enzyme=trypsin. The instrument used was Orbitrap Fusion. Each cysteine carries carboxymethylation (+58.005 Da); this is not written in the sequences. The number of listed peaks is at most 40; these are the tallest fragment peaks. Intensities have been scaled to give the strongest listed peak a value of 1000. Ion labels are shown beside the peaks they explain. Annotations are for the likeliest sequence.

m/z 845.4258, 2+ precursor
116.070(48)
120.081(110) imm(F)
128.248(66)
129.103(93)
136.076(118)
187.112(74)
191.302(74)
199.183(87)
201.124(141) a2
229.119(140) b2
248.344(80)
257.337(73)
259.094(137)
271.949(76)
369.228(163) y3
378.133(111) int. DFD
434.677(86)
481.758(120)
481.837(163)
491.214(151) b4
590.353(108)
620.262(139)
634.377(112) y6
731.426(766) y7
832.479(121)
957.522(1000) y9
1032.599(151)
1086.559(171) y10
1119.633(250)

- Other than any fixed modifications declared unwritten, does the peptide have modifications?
  No, nothing to report.

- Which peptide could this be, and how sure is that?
  LDFDLEPEPPPAPPR (confidence 99%)
Likely interfering peptide: EEISLSTVELSGTVVK (2+, m/z 845.96): b2 (259.094); y6 (590.353); y8 (832.479); y10 (1032.599); y11 (1119.633)